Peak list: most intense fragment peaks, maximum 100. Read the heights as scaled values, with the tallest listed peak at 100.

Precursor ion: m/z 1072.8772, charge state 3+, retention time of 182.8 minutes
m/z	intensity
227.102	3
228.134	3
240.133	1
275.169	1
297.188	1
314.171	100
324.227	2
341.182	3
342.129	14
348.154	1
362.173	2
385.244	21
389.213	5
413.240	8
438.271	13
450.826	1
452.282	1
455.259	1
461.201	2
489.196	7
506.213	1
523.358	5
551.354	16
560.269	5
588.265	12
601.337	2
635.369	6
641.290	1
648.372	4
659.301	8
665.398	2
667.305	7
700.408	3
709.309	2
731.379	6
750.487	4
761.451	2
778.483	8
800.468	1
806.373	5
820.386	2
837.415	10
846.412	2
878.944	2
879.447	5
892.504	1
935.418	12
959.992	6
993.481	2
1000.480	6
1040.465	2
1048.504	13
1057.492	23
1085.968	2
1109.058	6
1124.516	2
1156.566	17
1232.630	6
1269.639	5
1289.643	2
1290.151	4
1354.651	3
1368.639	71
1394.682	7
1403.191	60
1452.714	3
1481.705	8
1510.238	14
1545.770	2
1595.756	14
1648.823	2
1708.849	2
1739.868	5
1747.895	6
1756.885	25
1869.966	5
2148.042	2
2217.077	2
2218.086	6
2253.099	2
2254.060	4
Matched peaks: 314.171 [b(3)]; 1756.885 [y(15)]; 1057.492 [y(9)]; 385.244 [a(4)]; 1156.566 [y(10)]; 342.129 [PED internal]; 588.265 [PEDFV internal]; 837.415 [y(7)]; 413.240 [b(4)]; 659.301 [PEDFVA internal]; 489.196 [PEDF internal]; 667.305 [y(5)]; 1109.058 [b(20)++]; 1000.480 [b(9)]; 389.213 [y(3)]; 1269.639 [y(11)]; 1739.868 [y(15)-NH3]; 1869.966 [y(16)]; 879.447 [y(15)++ isotope]; 1290.151 [y(22)++ isotope]; 341.182 [PDK internal]; 878.944 [y(15)++]; 601.337 [PDKFI internal]; 1289.643 [y(22)++]; 362.173 [DFV internal]; 1040.465 [y(9)-NH3]; 820.386 [y(7)-NH3]; 275.169 [y(2)]; 348.154 [AFE internal]
Proposed peptide: VVDVPEDFVAFEIPDKFIVGYGLDYNQK
Conf.: 0.99
Lower-ranked matches: none found
Mods: none
Molecular formula: C152H222N32O45
Monoisotopic mass: 3215.6067 Da
Matched intensity: 47%
Bonds covered: 14 of 27
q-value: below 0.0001
Observed mass: 3215.610 Da
Order not shown by the fragments: V1-D3, P5-E6, D7-V9, A10-E12, P14-F17, G22-L23, D24-Y25, Q27-K28
Probably co-isolated: AGVPLINIPFMFDQNLNSR/2 at m/z 1073.56, with 228.134 [b(3)]; 438.271 [b(5)]; 551.354 [b(6)]; 665.398 [b(7)]; 731.379 [y(6)]; 778.483 [b(8)]; 1124.516 [y(9)]; 1368.639 [y(11)]; 1595.756 [y(13)]; 1708.849 [y(14)]

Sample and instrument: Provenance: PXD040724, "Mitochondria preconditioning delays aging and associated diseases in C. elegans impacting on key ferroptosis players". The sample material stems from Caenorhabditis elegans. Experimental condition: material: whole worms; extract: tryptic digest of worm lysate. The proteins underwent trypsin digestion. Instrument of acquisition: Q Exactive.